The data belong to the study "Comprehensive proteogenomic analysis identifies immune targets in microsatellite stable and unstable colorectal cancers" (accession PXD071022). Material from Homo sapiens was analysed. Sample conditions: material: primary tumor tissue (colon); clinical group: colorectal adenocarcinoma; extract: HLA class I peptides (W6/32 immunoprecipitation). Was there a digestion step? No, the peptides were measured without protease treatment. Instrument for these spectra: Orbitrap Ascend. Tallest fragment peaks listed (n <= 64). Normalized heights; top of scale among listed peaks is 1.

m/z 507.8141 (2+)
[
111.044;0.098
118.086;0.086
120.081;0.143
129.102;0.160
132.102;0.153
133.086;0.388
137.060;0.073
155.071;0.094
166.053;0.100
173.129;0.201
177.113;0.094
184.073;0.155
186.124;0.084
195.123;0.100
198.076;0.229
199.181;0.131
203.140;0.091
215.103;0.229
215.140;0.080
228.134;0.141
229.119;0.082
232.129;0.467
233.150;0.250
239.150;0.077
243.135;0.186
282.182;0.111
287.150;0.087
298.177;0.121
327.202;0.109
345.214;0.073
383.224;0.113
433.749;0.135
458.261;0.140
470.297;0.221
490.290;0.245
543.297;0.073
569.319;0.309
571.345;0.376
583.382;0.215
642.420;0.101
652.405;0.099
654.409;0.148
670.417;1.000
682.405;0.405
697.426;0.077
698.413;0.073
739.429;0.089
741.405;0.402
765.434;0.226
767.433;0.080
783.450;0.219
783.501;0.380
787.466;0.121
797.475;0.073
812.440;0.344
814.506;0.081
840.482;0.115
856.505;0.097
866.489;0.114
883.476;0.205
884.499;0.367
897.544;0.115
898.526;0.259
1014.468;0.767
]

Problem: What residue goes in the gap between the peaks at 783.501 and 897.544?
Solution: Peak-to-peak difference 114.043; matches asparagine (N), residue mass 114.043.

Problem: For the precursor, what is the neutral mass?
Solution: Evaluating 2 × (m/z − 1.00728) gives 1013.614 Da.

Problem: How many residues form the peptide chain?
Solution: Length: 9 residues.

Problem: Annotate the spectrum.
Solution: y1 at 118.086 | a2 at 173.129 | y2-NH3 at 215.103 | y2 at 232.129 | b6-NH3(2+) at 327.202 | y3 at 345.214 | b4 at 458.261 | internal KEIV at 470.297 | b5 at 571.345 | a6 at 642.420 | b6-H2O at 652.405 | b6 at 670.417 | b7 at 783.501 | y7-NH3 at 797.475 | y7 at 814.506 | b8 at 897.544

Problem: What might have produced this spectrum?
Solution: SLKEIVINV [90%] or VLEKSLLNV [5%]
Probably mixed in: RPPAFITTI (2+), giving y1 at 132.102 | y2 at 233.150 | b5 at 569.319 | b6 at 682.405 | b7 at 783.450 | b8 at 884.499